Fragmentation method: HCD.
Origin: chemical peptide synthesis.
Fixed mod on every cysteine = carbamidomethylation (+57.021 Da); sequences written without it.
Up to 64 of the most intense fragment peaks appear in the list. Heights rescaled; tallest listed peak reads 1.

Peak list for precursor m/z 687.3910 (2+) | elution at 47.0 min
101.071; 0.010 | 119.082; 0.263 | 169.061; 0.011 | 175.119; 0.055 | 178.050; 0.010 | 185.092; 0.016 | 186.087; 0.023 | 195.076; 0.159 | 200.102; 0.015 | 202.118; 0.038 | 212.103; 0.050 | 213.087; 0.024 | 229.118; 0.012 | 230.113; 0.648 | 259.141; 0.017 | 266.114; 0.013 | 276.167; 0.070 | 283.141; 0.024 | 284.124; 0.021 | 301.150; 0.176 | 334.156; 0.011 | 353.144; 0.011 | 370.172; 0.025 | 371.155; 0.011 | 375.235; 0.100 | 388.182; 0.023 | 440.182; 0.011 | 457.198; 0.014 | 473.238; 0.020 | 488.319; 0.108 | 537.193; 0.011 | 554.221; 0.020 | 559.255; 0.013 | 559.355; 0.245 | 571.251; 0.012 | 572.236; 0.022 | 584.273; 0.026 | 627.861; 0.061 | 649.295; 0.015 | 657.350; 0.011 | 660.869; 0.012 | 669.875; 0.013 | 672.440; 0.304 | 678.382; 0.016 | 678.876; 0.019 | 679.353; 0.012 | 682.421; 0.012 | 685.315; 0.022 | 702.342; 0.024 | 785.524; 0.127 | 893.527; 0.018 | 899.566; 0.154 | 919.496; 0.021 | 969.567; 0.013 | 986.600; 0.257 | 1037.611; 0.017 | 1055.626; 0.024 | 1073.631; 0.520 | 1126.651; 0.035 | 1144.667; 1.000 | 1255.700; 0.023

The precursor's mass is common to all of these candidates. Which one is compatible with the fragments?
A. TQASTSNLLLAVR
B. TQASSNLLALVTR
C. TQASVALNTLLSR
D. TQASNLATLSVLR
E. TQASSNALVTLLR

Best fit: B
The matched b and y ions number 7 for A, 15 for B, 9 for C, 7 for D and 9 for E.

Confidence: 0.99
Annotation:
  175.119 y_1
  276.167 y_2
  375.235 y_3
  488.319 y_4
  559.355 y_5
  672.440 y_6
  785.524 y_7
  899.566 y_8
  986.600 y_9
  1073.631 y_10
  1144.667 y_11
  230.113 b_2
  301.150 b_3
  388.182 b_4
  702.342 b_7
  259.141 y_2-NH3
  969.567 y_9-NH3
  1055.626 y_10-H2O
  1126.651 y_11-H2O
  1255.700 y_12-NH3
  627.861 y_12-H2O^2+
  212.103 b_2-H2O
  213.087 b_2-NH3
  283.141 b_3-H2O
  284.124 b_3-NH3
  370.172 b_4-H2O
  371.155 b_4-NH3
  571.251 b_6-H2O
  572.236 b_6-NH3
  685.315 b_7-NH3
  202.118 a_2
  678.382 p-H2O^2+
  678.876 p-NH3^2+
  200.102 int. QA
  101.071 Imm-Q